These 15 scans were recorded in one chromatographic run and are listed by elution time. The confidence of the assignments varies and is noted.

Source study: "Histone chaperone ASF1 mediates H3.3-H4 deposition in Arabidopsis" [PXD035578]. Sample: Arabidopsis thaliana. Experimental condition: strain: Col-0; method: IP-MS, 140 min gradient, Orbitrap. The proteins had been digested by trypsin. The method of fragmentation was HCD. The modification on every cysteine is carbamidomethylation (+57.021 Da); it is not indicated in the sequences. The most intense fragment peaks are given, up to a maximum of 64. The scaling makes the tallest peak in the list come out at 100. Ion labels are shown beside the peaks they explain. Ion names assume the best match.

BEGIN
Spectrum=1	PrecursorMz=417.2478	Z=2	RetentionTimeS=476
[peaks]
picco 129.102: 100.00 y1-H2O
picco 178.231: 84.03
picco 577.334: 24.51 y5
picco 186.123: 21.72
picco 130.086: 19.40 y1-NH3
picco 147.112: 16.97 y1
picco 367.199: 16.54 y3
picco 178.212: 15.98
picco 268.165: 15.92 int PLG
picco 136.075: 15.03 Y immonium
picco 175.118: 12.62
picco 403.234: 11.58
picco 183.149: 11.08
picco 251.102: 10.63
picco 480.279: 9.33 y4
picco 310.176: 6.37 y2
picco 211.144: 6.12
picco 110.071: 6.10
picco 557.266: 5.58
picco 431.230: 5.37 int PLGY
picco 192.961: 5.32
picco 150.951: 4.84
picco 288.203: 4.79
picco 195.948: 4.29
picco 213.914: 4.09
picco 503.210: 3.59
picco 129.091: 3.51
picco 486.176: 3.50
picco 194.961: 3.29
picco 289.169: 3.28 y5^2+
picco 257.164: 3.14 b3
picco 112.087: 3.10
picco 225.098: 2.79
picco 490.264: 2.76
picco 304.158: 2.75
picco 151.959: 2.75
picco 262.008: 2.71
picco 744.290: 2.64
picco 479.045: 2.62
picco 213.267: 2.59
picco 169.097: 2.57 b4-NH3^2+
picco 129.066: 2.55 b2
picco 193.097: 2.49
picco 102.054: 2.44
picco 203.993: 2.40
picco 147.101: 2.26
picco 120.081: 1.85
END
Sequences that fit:
  AGKPLGYK (90%)
Modified residues: none
Neutral mass: 832.481 Da

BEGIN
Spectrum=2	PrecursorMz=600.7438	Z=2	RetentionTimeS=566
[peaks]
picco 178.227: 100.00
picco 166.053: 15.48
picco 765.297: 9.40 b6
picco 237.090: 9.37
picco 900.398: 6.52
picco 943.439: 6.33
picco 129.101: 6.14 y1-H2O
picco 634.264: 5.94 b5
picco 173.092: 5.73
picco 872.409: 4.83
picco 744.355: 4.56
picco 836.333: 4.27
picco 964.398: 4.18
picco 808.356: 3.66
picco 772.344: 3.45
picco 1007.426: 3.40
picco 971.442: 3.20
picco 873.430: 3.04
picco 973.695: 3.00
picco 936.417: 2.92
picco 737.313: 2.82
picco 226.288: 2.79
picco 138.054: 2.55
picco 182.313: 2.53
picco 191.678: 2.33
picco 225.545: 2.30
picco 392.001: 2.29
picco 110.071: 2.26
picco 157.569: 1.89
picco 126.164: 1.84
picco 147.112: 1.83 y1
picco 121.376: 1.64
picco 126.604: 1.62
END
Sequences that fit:
  DQRSM[Oxidation]MECK (55%)
  DQRSMM[Oxidation]ECK (5%)
The fragments leave the site open.
Neutral mass: 1199.473 Da

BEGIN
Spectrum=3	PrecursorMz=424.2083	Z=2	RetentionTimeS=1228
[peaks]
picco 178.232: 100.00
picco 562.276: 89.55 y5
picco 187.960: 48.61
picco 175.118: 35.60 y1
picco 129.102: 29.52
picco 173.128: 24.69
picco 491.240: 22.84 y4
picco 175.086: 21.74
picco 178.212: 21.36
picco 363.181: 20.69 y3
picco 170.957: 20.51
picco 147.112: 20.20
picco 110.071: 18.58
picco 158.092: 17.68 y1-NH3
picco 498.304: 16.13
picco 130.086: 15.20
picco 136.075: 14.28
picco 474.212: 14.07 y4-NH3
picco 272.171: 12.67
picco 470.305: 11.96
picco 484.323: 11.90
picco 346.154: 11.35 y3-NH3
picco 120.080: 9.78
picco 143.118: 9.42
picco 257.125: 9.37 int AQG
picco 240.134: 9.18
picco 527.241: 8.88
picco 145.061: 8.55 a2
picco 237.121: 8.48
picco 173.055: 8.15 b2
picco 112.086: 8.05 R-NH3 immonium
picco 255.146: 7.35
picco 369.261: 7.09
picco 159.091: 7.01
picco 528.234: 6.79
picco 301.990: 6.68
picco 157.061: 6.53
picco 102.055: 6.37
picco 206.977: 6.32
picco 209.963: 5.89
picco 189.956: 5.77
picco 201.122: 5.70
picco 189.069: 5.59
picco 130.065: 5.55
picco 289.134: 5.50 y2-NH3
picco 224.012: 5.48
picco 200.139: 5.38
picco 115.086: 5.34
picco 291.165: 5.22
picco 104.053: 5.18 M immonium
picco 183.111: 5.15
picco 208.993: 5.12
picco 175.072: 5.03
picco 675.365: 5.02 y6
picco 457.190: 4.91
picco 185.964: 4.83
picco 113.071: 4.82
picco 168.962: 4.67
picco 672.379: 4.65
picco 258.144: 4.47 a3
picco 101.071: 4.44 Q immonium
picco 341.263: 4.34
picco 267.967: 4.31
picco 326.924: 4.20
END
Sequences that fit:
  DGIAQGMR (90%)
Modified residues: none
Neutral mass: 846.402 Da

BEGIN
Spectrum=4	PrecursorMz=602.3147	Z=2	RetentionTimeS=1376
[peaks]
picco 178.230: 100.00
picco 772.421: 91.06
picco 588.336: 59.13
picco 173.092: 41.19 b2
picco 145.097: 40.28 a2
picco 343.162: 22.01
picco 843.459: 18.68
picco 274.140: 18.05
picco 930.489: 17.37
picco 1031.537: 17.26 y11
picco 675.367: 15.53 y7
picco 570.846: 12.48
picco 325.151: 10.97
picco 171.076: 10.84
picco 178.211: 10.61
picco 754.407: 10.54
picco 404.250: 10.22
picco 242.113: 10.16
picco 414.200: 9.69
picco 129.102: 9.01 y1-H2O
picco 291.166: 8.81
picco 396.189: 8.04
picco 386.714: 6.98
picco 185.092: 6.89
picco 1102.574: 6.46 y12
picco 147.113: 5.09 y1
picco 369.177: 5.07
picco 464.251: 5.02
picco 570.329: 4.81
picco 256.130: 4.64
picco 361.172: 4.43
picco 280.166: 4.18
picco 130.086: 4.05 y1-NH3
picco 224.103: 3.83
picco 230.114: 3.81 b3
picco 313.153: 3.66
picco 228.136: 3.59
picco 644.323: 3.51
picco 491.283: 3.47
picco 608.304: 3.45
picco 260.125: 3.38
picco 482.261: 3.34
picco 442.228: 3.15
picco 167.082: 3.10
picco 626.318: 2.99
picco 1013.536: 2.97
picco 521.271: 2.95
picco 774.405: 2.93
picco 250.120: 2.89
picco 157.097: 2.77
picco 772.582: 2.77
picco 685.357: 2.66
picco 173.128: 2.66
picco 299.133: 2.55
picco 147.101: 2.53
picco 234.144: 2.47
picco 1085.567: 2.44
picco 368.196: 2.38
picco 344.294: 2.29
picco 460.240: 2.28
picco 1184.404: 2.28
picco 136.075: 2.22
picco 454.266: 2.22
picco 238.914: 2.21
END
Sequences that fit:
  TAGDLAGPSTSVK (65%)
Neutral mass: 1202.615 Da

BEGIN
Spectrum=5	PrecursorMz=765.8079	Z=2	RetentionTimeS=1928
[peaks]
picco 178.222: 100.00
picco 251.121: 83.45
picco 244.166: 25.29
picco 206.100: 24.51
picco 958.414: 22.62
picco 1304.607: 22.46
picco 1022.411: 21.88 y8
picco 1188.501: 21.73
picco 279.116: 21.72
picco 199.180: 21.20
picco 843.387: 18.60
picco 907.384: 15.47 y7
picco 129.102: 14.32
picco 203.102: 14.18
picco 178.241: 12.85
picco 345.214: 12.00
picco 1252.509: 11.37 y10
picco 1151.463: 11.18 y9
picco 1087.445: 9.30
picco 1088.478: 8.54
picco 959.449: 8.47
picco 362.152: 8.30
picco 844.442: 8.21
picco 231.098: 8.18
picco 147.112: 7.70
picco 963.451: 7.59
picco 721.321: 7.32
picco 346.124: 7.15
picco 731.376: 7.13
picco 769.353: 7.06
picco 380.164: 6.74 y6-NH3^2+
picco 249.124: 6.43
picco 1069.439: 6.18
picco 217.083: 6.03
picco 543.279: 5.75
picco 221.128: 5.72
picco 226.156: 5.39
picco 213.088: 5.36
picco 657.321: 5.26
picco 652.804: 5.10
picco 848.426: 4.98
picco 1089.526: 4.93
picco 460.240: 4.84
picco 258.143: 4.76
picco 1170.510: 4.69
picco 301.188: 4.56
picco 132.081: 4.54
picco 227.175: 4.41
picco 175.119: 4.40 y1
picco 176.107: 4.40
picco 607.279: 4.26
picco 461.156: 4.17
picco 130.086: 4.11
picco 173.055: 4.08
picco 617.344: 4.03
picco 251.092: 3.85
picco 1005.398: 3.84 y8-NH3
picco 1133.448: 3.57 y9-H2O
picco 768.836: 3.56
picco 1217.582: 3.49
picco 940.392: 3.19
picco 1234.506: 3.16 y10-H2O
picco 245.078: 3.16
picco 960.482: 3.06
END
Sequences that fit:
  YDTEDMPEEVM[Oxidation]R (55%)
  YDTEDM[Oxidation]PEEVMR (35%)
The fragments leave the site open.
Neutral mass: 1529.601 Da

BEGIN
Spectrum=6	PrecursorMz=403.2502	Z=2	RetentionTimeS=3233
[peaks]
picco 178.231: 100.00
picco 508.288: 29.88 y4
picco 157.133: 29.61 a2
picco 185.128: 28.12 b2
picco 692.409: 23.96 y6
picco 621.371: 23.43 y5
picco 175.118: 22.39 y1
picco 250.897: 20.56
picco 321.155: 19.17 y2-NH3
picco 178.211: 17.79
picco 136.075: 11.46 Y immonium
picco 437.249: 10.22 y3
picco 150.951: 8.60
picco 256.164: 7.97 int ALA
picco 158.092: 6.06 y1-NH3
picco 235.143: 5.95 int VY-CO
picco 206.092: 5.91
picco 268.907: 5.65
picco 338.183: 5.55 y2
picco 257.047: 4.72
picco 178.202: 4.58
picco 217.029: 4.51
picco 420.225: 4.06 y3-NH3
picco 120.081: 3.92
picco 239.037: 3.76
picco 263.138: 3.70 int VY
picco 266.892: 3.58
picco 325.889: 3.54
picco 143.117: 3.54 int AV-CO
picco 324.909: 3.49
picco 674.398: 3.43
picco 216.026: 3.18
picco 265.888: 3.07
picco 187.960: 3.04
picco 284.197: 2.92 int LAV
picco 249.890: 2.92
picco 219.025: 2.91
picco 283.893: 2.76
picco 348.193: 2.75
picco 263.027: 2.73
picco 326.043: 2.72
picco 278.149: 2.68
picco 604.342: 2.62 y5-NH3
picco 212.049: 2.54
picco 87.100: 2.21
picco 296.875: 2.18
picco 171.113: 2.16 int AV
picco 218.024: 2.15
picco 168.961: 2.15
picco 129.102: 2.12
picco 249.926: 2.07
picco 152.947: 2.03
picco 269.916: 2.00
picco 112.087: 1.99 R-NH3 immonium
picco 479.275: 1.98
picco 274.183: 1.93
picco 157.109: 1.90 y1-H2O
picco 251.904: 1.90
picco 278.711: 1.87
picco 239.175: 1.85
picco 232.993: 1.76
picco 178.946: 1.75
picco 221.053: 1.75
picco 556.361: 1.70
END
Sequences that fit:
  LALAVYR (98%)
Modified residues: none
Neutral mass: 804.486 Da

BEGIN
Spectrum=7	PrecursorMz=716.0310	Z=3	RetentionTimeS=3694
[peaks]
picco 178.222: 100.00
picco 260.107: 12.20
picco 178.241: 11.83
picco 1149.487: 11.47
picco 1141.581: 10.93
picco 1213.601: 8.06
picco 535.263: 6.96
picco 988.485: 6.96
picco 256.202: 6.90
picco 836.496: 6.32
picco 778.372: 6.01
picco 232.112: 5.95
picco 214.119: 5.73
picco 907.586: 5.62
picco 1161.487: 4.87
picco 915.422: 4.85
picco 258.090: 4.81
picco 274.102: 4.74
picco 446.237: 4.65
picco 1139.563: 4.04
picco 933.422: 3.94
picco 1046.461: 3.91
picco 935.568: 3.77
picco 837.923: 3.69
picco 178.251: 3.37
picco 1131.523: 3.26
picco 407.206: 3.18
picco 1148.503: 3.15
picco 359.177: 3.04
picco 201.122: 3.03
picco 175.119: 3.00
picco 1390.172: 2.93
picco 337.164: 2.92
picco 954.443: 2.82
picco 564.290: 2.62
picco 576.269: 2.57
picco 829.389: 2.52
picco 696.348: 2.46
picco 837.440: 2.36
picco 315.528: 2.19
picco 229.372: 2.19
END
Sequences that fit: not identified
Neutral mass: 2145.071 Da

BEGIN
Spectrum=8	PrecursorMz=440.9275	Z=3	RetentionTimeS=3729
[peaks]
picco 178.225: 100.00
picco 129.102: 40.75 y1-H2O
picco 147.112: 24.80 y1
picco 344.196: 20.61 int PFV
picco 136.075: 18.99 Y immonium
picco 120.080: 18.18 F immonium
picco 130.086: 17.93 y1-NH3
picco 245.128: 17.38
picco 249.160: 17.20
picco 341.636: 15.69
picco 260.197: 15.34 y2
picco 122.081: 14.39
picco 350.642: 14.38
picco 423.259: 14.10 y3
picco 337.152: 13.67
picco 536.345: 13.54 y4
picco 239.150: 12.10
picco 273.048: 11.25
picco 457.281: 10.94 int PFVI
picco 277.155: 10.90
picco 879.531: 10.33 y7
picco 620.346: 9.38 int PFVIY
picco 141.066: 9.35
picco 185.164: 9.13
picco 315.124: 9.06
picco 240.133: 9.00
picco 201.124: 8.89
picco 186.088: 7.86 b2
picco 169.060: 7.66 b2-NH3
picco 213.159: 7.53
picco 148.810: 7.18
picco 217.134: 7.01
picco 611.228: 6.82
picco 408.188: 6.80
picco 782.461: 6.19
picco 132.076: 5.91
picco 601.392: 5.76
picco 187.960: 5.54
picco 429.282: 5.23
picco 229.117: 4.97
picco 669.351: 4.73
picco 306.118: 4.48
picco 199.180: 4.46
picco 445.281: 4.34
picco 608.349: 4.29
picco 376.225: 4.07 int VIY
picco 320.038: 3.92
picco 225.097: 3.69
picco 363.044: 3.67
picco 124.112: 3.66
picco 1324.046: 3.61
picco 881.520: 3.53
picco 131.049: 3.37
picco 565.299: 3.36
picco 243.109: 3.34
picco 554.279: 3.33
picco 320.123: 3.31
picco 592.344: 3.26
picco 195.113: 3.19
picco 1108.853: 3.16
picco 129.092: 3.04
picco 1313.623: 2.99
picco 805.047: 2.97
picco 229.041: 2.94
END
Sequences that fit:
  ANQKPFVIYIK (95%)
Modified residues: none
Neutral mass: 1319.761 Da

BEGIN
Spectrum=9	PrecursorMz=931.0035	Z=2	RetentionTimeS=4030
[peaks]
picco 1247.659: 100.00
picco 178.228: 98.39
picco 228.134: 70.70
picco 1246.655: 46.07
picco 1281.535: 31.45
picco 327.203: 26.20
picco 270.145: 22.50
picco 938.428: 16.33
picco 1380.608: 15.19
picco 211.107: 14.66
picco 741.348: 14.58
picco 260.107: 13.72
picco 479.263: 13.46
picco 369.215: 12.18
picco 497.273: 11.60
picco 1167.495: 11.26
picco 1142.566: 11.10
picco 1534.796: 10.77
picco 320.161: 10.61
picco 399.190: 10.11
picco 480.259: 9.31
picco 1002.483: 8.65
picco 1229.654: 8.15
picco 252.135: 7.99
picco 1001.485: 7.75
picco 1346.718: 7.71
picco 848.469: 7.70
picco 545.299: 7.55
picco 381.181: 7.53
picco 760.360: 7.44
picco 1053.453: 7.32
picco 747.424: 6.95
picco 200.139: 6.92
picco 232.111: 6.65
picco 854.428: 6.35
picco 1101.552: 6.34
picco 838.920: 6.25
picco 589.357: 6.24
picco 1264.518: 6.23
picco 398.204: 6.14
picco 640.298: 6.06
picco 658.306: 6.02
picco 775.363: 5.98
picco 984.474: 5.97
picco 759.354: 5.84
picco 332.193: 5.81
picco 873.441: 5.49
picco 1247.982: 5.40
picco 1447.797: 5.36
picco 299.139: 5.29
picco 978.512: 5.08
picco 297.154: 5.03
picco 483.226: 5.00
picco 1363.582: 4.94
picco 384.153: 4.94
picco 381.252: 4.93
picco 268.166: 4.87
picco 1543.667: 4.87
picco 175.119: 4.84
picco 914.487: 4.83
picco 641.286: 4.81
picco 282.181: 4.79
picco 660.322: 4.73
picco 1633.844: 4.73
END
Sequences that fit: unidentified
Neutral mass: 1859.992 Da

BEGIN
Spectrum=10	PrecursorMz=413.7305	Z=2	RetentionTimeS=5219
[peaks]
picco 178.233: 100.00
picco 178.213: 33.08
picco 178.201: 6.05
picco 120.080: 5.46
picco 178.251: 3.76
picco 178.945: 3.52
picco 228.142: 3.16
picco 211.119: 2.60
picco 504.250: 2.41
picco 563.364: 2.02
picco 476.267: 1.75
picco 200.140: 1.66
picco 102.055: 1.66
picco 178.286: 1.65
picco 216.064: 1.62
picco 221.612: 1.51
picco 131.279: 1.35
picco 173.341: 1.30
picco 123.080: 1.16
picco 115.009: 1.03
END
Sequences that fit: none found
Neutral mass: 825.446 Da

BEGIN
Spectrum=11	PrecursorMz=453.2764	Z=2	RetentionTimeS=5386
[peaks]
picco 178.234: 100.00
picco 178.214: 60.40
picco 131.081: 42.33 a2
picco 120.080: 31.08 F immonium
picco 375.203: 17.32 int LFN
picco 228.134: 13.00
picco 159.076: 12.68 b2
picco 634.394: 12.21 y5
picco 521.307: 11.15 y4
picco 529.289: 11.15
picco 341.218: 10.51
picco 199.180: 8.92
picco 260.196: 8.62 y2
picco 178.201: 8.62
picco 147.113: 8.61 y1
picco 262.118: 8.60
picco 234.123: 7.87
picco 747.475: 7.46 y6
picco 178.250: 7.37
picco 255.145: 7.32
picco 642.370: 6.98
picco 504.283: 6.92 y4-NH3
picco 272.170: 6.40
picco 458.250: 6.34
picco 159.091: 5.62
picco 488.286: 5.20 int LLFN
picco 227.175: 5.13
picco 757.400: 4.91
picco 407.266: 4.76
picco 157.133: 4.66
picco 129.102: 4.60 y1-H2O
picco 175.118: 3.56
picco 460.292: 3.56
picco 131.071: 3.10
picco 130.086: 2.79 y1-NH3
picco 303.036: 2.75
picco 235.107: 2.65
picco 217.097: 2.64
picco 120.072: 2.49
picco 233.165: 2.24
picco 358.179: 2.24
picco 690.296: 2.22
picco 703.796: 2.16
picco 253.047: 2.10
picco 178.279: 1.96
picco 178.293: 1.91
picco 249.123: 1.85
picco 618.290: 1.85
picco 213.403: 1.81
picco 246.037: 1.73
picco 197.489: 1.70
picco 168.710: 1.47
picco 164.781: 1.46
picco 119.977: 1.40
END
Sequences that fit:
  SALLFNLK (85%)
Modified residues: none
Neutral mass: 904.538 Da

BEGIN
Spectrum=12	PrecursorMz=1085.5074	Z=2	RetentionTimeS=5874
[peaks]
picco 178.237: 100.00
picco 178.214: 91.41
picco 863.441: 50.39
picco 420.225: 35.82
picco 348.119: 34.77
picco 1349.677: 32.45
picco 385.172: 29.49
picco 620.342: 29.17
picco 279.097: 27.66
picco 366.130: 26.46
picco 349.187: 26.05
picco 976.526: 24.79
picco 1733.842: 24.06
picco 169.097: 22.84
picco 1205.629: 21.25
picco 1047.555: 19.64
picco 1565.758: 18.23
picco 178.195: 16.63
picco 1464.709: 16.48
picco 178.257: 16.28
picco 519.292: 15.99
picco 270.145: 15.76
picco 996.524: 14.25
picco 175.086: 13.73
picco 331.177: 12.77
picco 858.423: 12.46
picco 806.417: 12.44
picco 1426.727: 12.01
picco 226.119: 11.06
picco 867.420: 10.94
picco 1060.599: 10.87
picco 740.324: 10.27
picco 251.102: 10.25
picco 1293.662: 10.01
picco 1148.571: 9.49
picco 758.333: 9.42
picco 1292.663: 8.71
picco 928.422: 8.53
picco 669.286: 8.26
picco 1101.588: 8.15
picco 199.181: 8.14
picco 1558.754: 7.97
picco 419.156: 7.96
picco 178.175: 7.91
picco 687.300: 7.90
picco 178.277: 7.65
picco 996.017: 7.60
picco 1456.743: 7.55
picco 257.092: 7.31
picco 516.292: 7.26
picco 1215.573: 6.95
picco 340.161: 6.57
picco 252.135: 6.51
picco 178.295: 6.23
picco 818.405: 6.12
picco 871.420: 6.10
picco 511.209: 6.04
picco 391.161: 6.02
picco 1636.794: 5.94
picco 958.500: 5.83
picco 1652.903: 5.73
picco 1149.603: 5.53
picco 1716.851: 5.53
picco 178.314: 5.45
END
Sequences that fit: no confident match
Neutral mass: 2169.000 Da

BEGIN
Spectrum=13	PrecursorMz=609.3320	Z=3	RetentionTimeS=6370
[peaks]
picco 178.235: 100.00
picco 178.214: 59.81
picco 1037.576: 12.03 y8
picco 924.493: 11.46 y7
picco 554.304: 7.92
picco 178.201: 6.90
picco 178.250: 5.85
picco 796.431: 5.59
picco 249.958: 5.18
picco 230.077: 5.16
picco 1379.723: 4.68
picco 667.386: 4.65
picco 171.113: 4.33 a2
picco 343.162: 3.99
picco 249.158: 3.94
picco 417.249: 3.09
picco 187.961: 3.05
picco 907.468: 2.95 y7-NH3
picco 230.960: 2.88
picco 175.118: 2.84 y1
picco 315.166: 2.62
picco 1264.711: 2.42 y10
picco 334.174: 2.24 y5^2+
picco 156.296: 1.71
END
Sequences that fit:
  TPVTYLNITRLTDYR (80%)
Neutral mass: 1824.974 Da

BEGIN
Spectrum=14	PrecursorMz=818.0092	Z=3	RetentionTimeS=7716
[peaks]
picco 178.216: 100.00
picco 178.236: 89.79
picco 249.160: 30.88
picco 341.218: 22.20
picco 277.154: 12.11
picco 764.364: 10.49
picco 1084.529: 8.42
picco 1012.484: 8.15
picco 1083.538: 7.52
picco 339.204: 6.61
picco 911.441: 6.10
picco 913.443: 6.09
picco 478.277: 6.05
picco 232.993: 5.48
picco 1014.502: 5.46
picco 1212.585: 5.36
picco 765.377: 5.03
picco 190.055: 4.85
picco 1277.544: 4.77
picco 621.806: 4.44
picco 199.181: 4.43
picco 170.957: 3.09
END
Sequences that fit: no peptide assigned
Neutral mass: 2451.006 Da

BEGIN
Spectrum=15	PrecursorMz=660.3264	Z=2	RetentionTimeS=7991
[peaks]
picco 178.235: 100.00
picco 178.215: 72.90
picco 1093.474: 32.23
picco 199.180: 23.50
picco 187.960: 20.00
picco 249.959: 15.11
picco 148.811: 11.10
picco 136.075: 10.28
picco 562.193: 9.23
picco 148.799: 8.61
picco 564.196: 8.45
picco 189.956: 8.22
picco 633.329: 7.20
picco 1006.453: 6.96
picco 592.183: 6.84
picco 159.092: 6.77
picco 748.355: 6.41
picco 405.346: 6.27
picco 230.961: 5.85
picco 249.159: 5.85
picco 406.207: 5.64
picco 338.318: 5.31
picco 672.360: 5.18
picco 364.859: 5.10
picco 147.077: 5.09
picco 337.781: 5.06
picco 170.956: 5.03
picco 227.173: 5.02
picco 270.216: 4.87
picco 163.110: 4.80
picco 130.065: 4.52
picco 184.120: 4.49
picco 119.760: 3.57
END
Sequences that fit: unidentified
Neutral mass: 1318.638 Da